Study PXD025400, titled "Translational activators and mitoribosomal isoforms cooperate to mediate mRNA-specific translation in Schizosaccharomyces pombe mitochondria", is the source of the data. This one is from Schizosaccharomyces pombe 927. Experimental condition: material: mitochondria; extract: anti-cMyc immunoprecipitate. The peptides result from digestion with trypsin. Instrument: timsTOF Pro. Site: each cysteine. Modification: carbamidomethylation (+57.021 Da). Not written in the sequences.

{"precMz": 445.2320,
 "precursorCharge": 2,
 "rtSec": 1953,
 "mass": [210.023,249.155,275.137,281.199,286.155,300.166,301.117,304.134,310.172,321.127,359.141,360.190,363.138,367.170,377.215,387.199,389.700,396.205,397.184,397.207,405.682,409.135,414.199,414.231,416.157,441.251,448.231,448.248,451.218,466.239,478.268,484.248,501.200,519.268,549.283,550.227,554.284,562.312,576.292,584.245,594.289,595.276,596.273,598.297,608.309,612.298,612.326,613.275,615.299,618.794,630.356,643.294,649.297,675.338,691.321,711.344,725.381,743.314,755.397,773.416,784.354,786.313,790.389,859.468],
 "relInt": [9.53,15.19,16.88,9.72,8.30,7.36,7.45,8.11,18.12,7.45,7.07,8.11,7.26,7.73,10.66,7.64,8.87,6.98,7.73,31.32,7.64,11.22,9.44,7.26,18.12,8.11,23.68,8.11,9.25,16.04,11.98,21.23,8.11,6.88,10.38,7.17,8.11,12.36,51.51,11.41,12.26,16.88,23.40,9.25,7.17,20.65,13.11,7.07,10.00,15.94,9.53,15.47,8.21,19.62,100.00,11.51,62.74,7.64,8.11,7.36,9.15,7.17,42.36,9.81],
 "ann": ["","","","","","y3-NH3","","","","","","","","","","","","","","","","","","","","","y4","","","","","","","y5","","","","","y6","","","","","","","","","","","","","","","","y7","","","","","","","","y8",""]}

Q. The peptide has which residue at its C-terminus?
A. R = arginine.

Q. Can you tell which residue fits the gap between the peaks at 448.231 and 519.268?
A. Gap of 71.037 observed, consistent with residue mass 71.037 for alanine (A).

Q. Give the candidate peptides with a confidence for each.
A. VVDGAMAAR
Match confidence: very high, 99%
Competing matches: n/a

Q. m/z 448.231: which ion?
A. The m/z 448.231 peak is y4, meaning the last 4 residues (MAAR), charge 1+.

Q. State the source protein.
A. Dihydrolipoyllysine-residue acetyltransferase component of pyruvate dehydrogenase complex, mitochondrial (lat1, O59816), residues 458 to 466.

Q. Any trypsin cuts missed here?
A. No, none.

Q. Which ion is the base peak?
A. The m/z 691.321 peak is y7, meaning the last 7 residues (DGAMAAR), charge 1+.